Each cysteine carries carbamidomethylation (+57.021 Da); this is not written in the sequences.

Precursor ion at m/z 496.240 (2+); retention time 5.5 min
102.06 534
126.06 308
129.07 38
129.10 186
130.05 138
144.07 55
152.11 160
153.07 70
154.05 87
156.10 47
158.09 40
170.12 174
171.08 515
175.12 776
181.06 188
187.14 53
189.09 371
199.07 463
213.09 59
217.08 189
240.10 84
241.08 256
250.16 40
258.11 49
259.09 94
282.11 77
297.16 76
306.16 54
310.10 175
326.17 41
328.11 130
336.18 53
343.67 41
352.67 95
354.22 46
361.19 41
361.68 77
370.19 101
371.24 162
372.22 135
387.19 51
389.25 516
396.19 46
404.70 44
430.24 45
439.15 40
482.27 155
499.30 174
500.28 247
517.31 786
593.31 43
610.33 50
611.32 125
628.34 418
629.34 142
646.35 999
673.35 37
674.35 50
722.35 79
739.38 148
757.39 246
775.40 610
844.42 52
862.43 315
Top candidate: ESEEQK[hydroxyisobutyryl]R
ID confidence: 0.90
PTMs: hydroxyisobutyrylation on K6
Theoretical neutral mass: 990.4618 Da
Share of listed intensity explained: 65%
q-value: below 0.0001
Precursor neutral mass: 990.465 Da
Identified fragments:
m/z 102.06: a1
m/z 158.09: y1-NH3
m/z 175.12: y1
m/z 189.09: a2
m/z 199.07: b2-H2O
m/z 217.08: b2
m/z 240.10: internal EQ-H2O
m/z 241.08: internal EE-H2O
m/z 258.11: internal EQ
m/z 259.09: internal EE
m/z 328.11: b3-H2O
m/z 371.24: y2-H2O
m/z 372.22: y2-NH3
m/z 389.25: y2
m/z 499.30: y3-H2O
m/z 500.28: y3-NH3
m/z 517.31: y3
m/z 628.34: y4-H2O
m/z 646.35: y4
m/z 757.39: y5-H2O
m/z 775.40: y5
m/z 844.42: y6-H2O
m/z 862.43: y6

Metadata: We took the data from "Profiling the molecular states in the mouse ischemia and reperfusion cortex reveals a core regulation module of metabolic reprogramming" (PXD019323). Organism of origin: Mus musculus. The enzyme used for digestion was trypsin. Data were collected with HCD fragmentation on Q Exactive Plus.